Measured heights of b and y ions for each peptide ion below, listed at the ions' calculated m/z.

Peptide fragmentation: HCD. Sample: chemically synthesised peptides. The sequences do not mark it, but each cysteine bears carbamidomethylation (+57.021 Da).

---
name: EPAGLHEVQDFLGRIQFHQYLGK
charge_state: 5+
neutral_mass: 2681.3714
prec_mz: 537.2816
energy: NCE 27
ms2:
  574.642: 1000  # y14^3
  536.300: 738  # y13^3
  673.870: 639  # y11^2
  730.412: 582  # y12^2
  617.328: 438  # y15^3
  650.351: 356  # y16^3
  487.277: 346  # y12^3
  693.365: 339  # y17^3
  861.460: 303  # y14^2
  739.052: 271  # y18^3
  608.340: 267  # y5
  803.946: 236  # y13^2
  449.582: 163  # y11^3
  204.134: 144  # y2
  147.113: 138  # y1
  480.282: 113  # y4
  373.203: 106  # y6^2

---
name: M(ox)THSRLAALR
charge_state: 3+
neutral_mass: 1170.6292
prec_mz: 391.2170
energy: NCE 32
ms2:
  462.280: 1000  # y8^2
  393.751: 896  # y7^2
  175.119: 444  # y1
  512.804: 349  # y9^2
  430.277: 186  # y4
  359.240: 175  # y3
  543.361: 154  # y5
  288.203: 88  # y2
  350.235: 69  # y6^2
  249.090: 44  # b2
  315.145: 24  # b5^2

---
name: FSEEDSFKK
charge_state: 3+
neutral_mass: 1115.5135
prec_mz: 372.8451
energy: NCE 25
ms2:
  485.230: 1000  # y8^2
  753.378: 417  # y6
  441.714: 191  # y7^2
  624.335: 167  # y5
  147.113: 147  # y1
  255.158: 118  # y4^2
  509.308: 117  # y4
  235.108: 95  # b2
  377.193: 69  # y6^2
  275.208: 62  # y2
  422.276: 48  # y3
  312.671: 45  # y5^2
  882.420: 18  # y7

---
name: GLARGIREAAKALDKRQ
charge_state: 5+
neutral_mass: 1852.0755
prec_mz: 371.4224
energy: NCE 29
ms2:
  546.299: 1000  # y4
  431.272: 947  # y3
  365.714: 548  # y6^2
  330.195: 375  # y5^2
  216.140: 307  # y3^2
  303.178: 260  # y2
  462.772: 252  # b9^2
  659.383: 244  # y5
  427.254: 235  # b8^2
  562.338: 232  # b11^2
  498.291: 225  # b10^2
  171.113: 163  # b2
  730.421: 150  # y6
  273.653: 145  # y4^2
  485.951: 138  # y13^3
  429.761: 137  # y7^2
  147.076: 131  # y1
  398.907: 99  # b12^3
  334.201: 80  # y9^3
  398.251: 73  # b4
  362.732: 62  # b7^2
  474.944: 53  # b14^3
  465.280: 49  # y8^2
  597.857: 46  # b12^2
  455.272: 45  # b5
  500.799: 38  # y9^2
  436.602: 37  # b13^3
  565.320: 31  # y10^2
  285.172: 29  # b8^3
  242.150: 17  # b3
  375.228: 15  # b11^3

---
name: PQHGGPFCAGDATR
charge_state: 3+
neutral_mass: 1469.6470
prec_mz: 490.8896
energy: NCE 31
ms2:
  590.289: 1000  # y6
  519.252: 973  # y5
  721.342: 414  # b7
  750.320: 390  # y7
  477.220: 364  # b5
  441.190: 224  # b8^2
  361.174: 205  # b7^2
  287.640: 167  # b6^2
  462.231: 161  # y4
  175.119: 134  # y1
  574.273: 124  # b6
  375.664: 97  # y7^2
  226.119: 85  # b2
  687.304: 75  # y13^2
  897.388: 68  # y8
  623.275: 68  # y12^2
  881.372: 61  # b8
  276.167: 56  # y2
  239.114: 54  # b5^2
  363.178: 52  # b3

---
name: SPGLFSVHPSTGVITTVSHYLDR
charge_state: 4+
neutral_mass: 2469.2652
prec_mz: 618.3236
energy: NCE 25
ms2:
  762.734: 1000  # y21^3
  706.032: 860  # y19^3
  549.290: 397  # y15^3
  823.431: 387  # y15^2
  185.092: 236  # b2
  242.114: 170  # b3
  790.384: 167  # y6
  743.727: 166  # y20^3
  355.198: 165  # b4
  657.009: 163  # y18^3
  594.976: 142  # y16^3
  825.425: 118  # b8
  566.293: 85  # y4
  731.388: 76  # y13^2
  703.352: 76  # y5
  413.216: 70  # b8^2
  602.820: 65  # y10^2
  175.119: 64  # y1
  546.278: 62  # y9^2
  891.960: 61  # y16^2
  690.370: 57  # b14^2
  395.696: 51  # y6^2
  889.453: 47  # y7
  795.085: 47  # y22^3
  774.904: 46  # y14^2
  352.180: 43  # y5^2
  502.266: 39  # b5
  680.865: 39  # y12^2
  627.999: 37  # y17^3
  633.828: 37  # b13^2
  1091.548: 37  # y9
  403.230: 34  # y3
  495.754: 29  # y8^2
  445.230: 20  # y7^2
  990.500: 20  # y8
  688.366: 19  # b7
  766.058: 17  # b22^3
  635.667: 17  # b19^3
  1034.529: 17  # b20^2
  690.021: 15  # b20^3
  652.354: 15  # y11^2
  589.298: 14  # b6
  505.259: 14  # b10^2
  985.010: 14  # y18^2